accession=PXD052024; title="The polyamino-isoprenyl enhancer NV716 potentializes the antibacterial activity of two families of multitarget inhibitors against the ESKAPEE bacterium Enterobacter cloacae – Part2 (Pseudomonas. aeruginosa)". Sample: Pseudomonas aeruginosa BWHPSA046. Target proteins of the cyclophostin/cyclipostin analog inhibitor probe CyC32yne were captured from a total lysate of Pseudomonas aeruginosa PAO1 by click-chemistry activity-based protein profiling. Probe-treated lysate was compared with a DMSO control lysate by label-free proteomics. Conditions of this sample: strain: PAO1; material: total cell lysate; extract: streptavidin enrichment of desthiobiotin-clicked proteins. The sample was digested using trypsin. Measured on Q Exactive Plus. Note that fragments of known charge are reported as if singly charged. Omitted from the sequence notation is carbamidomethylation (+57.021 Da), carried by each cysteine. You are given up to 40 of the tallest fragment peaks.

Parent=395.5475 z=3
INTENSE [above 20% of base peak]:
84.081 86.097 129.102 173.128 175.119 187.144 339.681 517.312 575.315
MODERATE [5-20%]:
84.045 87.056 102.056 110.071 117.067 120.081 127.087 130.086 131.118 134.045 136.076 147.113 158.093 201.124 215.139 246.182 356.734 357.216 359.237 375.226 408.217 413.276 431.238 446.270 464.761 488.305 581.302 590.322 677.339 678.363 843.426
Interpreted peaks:
147.11	y1
246.18	y2
375.23	y3
488.31	y4
129.10	y1-H2O
130.09	y1-NH3
357.22	y3-H2O
84.05	imm. E-H2O
84.08	imm. K-NH3
86.10	imm. L/I
102.06	imm. E
110.07	imm. H
Candidate: (+43.01)-SGSHTALIEVK [30%]